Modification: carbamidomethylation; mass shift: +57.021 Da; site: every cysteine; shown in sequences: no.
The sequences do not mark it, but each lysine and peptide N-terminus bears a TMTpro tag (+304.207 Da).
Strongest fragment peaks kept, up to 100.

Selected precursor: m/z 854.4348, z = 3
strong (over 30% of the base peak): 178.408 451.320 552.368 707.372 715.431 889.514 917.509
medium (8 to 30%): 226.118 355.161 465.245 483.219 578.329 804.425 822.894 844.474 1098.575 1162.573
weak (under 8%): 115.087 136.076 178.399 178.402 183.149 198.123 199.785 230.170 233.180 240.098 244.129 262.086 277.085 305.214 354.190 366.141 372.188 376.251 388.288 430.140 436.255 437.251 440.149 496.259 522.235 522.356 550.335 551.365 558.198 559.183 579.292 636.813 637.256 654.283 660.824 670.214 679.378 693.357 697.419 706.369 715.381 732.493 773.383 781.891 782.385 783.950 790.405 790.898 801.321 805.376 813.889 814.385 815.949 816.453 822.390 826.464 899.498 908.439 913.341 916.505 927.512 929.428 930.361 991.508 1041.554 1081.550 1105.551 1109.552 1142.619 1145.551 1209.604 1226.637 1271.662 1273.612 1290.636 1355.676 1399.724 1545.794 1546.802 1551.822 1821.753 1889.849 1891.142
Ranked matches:
- CLEPLPQEQGNM(ox)EYTK (very high)
Modified residues: oxidation on M12 | Chemical formula: C98[13C]14H179N23[15N]4O36S2 | Mass error: +1.1 ppm | Share of listed intensity explained: 71% | Order not shown by the fragments: P6-Q7
Marked peaks:
- 136.08: imm. Y
- 198.12: int(PQ-CO)
- 226.12: int(PQ)
- 262.09: int(NM(ox))
- 277.09: int(M(ox)E)
- 305.21: whole tag
- 355.16: int(PQE)
- 436.26: int(PLPQ)
- 437.25: a1
- 440.15: int(M(ox)EY)
- 451.32: y1
- 465.25: b1
- 483.22: int(PQEQ)
- 496.26: y5++
- 550.34: a2
- 552.37: y2
- 578.33: b2
- 636.81: y8-H2O++
- 654.28: int(PQEQGN)
- 679.38: a3
- 693.36: int(PLPQEQ)
- 697.42: y3-H2O
- 707.37: b3
- 715.43: y3
- 790.90: y11-CH4SO++
- 804.43: b4
- 813.89: y11-H2O++
- 814.39: y11-NH3++
- 822.89: y11++
- 826.46: y4-H2O
- 844.47: y4
- 889.51: a5
- 899.50: b5-H2O
- 917.51: b5
- 927.51: y5-CH4SO
- 991.51: y5
- 1041.55: y6-CH4SO
- 1098.58: y7-CH4SO
- 1105.55: y6
- 1142.62: b7
- 1145.55: y7-NH3
- 1162.57: y7
- 1226.64: y8-CH4SO
- 1271.66: b8
- 1273.61: y8-NH3
- 1290.64: y8
- 1355.68: y9-CH4SO
- 1399.72: b9

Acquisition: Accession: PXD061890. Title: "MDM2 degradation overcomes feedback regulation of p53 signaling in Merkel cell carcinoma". Derived from Homo sapiens. The proteins were cleaved with trypsin. Data were collected with HCD fragmentation on Orbitrap Fusion Lumos.